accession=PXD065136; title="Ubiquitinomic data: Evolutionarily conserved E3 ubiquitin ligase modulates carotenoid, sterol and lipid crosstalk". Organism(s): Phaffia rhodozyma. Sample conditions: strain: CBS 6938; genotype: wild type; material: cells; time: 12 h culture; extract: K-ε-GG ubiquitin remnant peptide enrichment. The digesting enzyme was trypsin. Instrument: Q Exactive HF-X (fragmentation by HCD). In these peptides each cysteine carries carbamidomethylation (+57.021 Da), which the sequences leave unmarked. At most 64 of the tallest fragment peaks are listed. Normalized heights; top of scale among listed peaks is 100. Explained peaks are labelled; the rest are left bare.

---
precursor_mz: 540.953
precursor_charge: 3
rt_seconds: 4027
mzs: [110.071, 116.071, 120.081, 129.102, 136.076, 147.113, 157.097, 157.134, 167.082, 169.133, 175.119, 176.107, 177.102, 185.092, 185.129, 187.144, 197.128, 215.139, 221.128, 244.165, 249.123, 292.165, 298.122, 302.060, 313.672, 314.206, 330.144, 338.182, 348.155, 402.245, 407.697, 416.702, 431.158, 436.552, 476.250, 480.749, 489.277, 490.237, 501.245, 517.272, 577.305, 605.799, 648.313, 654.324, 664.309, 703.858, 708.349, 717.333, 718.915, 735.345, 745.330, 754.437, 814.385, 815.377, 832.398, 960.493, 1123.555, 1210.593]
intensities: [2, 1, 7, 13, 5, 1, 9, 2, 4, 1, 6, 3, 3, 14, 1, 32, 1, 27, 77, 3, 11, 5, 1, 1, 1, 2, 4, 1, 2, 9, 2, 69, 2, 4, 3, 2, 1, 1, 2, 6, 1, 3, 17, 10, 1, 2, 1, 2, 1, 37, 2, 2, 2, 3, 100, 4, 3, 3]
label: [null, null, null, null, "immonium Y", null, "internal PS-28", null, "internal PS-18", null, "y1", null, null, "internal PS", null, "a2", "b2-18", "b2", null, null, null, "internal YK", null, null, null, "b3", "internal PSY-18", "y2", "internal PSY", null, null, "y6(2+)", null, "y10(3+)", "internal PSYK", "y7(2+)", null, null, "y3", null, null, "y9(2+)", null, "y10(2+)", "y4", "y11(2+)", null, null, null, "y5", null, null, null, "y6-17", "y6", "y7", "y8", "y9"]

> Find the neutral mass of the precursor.
The calculation (m/z − 1.00728) × 3 returns 1619.837 Da.

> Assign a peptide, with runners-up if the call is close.
TLVPSYKPAYYYR (99%)